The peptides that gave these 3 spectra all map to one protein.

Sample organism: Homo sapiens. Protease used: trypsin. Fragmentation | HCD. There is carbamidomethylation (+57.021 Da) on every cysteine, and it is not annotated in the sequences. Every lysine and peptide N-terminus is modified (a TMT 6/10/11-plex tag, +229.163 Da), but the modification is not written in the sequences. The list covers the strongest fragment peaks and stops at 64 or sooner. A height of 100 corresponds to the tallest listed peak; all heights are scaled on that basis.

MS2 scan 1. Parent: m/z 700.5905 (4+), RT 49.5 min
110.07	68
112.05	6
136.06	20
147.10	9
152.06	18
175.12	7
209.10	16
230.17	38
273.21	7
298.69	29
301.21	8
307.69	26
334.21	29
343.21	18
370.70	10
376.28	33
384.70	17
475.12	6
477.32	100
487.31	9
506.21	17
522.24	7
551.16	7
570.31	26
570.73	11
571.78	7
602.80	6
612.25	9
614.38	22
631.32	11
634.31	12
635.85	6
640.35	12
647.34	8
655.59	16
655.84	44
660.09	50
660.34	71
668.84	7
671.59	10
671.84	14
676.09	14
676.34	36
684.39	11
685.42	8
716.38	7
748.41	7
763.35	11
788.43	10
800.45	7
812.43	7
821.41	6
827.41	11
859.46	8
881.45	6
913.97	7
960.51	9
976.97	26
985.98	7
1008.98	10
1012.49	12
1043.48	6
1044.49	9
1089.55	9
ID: AM(+15.99)ADELS(+79.97)EKQVY(+79.97)DAHTK
Confidence: very high
Annotated peaks:
mz,ion
376.28,y1
477.32,y2
614.38,y3
307.69,y3++
685.42,y4
343.21,y4++
800.45,y5
1043.48,y6
522.24,y6++
571.78,y7++
301.21,b1
634.31,b4
763.35,b5
298.69,y3-H2O++
334.21,y4-H2O++
570.31,b4-CH4SO
812.43,b6-CH4SO
716.38,b9-H3PO4++
1008.98,b13-H3PO4++
1044.49,b14-H3PO4++
273.21,a1
676.09,precursor-H3PO4++++
209.10,int AH
487.31,int EK
110.07,imm(H)
230.17,whole tag
676.34,precursor-H3PO4++++ M+1

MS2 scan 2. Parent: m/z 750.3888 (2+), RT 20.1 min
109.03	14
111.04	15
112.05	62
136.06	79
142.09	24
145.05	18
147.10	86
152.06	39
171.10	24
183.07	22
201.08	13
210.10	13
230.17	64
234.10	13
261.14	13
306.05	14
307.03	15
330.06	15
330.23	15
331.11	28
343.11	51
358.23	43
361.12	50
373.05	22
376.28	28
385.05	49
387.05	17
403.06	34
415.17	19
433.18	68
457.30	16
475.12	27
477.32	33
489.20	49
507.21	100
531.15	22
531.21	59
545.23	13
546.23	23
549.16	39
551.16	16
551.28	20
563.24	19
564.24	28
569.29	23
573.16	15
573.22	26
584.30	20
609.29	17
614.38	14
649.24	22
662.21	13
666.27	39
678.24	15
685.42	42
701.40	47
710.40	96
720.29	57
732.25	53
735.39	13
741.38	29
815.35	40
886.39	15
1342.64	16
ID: QVY(+79.97)DAHTK
Confidence: very high
Annotated peaks:
mz,ion
376.28,y1
477.32,y2
614.38,y3
685.42,y4
358.23,b1
457.30,b2
815.35,b4
886.39,b5
330.23,a1
701.40,precursor-H3PO4++
741.38,precursor-H2O++
230.17,whole tag

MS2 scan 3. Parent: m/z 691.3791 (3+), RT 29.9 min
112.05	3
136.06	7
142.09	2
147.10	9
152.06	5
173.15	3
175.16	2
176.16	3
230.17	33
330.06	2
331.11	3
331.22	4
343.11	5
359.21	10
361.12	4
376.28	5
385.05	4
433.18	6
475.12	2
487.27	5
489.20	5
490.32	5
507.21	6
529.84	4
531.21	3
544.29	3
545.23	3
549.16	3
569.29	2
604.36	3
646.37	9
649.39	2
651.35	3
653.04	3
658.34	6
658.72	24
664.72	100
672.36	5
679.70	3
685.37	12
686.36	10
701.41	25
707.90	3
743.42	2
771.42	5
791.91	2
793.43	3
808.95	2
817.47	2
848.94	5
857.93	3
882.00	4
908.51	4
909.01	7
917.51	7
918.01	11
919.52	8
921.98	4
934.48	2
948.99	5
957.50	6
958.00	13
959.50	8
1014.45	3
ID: EQGNIY(+79.97)KPNNK
Confidence: very high
Annotated peaks:
mz,ion
376.28,y1
490.32,y2
604.36,y3
701.41,y4
529.84,y5++
651.35,y6++
707.90,y7++
793.43,y9++
359.21,b1
487.27,b2
544.29,b3
658.34,b4
771.42,b5
1014.45,b6
686.36,b7++
791.91,b9++
331.22,a1
743.42,a5
658.72,precursor-H3PO4+++
685.37,precursor-H2O+++
230.17,whole tag

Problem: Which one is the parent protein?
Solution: Caveolin-1 (CAV1, Q03135).

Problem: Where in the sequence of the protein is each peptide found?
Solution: EQGNIYKPNNK (20-30), AMADELSEKQVYDAHTK (31-47), QVYDAHTK (40-47).

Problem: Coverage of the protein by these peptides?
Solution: Of 178 residues, they cover 28 (16%).